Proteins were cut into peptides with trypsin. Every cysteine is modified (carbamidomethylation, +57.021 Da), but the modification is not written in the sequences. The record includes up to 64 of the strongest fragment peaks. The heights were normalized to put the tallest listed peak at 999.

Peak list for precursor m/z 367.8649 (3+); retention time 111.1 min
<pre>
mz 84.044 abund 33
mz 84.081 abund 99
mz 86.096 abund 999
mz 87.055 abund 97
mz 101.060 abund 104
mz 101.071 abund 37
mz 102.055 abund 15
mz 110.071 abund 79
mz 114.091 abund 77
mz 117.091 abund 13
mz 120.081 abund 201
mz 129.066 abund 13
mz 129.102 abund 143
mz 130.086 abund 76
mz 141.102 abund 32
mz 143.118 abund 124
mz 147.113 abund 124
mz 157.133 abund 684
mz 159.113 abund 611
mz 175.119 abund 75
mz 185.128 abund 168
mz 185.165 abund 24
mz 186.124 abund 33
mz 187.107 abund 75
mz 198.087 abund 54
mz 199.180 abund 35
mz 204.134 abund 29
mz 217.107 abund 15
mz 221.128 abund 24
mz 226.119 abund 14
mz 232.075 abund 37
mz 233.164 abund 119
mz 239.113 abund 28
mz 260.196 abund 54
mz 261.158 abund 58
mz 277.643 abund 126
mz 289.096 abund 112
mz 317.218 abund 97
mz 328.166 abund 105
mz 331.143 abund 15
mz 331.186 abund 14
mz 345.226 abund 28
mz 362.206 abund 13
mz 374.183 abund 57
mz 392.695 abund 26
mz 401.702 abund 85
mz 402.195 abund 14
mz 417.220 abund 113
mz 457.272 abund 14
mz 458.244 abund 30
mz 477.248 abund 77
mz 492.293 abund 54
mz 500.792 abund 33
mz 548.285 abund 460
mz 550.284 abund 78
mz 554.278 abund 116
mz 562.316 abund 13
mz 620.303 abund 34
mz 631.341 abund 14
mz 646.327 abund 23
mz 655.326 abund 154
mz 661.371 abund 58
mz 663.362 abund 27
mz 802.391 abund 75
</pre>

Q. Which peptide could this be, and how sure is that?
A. SVIFTHNQR, 0.99

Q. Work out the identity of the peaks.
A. 84.044: immonium Q-NH3; 86.096: immonium L/I; 87.055: immonium N; 101.071: immonium Q; 110.071: immonium H; 120.081: immonium F; 159.113: a2; 175.119: y1; 187.107: b2; 233.164: internal IF-CO; 239.113: internal TH; 261.158: internal IF; 277.643: y4++; 328.166: y5++; 362.206: internal IFT; 392.695: y6-H2O++; 401.702: y6++; 417.220: y3; 458.244: y7++; 554.278: y4; 655.326: y5; 802.391: y6

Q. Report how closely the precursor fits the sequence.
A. By calculation the m/z is 367.8648, which means an error of +0.2 ppm.

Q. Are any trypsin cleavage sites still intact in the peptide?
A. Zero missed sites.

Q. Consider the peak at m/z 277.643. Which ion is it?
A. The signal at m/z 277.643 corresponds to y4++, namely the last 4 residues (HNQR), charge 2+.